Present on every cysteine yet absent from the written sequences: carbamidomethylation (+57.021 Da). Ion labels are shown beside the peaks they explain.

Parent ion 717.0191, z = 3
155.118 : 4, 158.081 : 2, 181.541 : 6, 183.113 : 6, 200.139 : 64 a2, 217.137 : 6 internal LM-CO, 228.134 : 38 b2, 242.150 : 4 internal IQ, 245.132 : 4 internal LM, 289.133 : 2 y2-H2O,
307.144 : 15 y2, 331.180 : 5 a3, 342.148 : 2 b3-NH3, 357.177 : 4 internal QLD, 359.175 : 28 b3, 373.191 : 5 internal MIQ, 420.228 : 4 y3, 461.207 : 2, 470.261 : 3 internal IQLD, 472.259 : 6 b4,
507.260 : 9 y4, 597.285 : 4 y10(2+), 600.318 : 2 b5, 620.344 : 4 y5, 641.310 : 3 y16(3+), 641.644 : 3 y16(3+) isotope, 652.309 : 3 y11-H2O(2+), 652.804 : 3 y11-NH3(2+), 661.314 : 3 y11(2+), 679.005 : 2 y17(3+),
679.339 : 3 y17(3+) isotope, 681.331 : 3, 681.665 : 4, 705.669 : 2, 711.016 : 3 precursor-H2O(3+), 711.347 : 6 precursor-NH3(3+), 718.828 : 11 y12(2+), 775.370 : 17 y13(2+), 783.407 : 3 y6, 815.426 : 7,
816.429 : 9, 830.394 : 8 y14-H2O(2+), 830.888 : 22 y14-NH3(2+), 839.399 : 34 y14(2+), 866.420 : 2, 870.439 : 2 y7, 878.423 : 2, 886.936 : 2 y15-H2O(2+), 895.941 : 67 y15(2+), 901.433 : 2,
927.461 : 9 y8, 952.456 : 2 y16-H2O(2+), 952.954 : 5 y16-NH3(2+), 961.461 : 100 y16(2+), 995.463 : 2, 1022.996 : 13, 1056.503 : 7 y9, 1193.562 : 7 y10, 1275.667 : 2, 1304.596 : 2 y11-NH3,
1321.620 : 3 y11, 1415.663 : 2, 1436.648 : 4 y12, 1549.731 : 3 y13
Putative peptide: NLMIQLDQHEGSYLSICK
Conf.: confident
Could also be: nothing close
Mods: only the fixed ones
Formula: C92H149N25O30S2
Calculated mass: 2148.0344 Da
Precursor mass error: +0.5 ppm
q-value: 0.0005
Protein match: 26S proteasome non-ATPase regulatory subunit 12 (PSMD12, O00232)
Organism: Homo sapiens
Residues the ladder does not order: C17-K18

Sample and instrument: The sample was prepared from Homo sapiens. Sample conditions: treatment: in situ SDA crosslinking with UV; fraction: SEC fraction 8. Proteolysis: trypsin. The instrument was Orbitrap Eclipse.